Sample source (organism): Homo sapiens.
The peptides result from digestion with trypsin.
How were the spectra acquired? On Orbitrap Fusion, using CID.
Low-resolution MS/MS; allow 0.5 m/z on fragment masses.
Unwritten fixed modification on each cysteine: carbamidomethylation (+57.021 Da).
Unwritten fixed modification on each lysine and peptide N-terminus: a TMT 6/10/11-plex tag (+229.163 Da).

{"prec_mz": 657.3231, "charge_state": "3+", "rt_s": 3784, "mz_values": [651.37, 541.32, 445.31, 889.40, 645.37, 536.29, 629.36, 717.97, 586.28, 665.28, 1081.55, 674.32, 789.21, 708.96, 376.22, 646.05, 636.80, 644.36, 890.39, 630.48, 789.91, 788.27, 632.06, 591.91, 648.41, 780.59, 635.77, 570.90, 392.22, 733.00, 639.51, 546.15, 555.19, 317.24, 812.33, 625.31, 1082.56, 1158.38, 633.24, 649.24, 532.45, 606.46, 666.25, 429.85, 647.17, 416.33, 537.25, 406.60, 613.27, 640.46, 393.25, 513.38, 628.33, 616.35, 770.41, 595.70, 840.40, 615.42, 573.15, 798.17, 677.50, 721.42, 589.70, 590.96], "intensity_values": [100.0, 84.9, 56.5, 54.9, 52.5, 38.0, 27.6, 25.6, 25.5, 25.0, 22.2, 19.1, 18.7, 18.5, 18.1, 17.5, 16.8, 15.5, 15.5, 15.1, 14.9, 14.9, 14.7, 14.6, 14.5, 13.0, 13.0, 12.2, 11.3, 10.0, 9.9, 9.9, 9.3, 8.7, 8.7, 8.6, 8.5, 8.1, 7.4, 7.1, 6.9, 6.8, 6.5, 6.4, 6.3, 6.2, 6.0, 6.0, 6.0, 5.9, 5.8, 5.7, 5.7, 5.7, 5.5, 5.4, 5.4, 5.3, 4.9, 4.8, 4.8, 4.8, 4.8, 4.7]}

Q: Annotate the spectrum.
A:
y1+ 376.22
y4++ 406.60
b6++ 445.31
b8-H2O++ 513.38
y2+ 536.29
y2+ M+1 537.25
y7++ 541.32
b9-H2O++ 570.90
y8++ 591.91
b10-H2O++ 644.36
parent-H2O+++ 651.37
y3+ 665.28
y3+ M+1 666.25
b4+ 674.32
b11-H2O++ 708.96
b11++ 717.97
b5-H2O+ 770.41
b5+ 788.27
y4+ 812.33
b6+ 889.40
b6+ M+1 890.39
y7+ 1081.55
y7+ M+1 1082.56
b9+ 1158.38

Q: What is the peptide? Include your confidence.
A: GQCVNTPGDFECK (0.99)

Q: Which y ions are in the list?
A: y1, y2, y3, y4, y7 and y8.